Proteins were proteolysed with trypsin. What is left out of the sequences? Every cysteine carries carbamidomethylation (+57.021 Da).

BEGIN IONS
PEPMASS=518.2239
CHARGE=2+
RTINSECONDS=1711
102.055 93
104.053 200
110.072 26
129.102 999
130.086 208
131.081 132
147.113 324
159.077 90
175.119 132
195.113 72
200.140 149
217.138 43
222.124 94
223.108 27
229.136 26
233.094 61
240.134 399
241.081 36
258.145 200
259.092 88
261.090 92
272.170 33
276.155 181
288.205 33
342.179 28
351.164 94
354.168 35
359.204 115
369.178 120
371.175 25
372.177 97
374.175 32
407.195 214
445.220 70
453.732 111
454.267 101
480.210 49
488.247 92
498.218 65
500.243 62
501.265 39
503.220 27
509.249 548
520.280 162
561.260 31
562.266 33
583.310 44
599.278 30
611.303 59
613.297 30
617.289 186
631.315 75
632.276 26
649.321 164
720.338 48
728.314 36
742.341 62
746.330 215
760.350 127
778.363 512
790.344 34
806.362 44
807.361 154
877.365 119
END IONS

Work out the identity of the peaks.
  175.119 y1
  359.204 y3
  488.247 y4
  617.289 y5
  746.330 y6
  877.365 y7
  159.077 b2
  342.179 y3-NH3
  599.278 y5-H2O
  728.314 y6-H2O
  131.081 a2
  102.055 imm. E
  104.053 imm. M

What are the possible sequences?
SAMEEEPSR
How sure: 0.99

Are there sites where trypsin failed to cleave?
It has none.

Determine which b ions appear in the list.
b2.

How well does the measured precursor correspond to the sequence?
Taking 518.2242 as the calculated m/z, the error equals -0.6 ppm.

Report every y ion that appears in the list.
y1, y3, y4, y5, y6 and y7.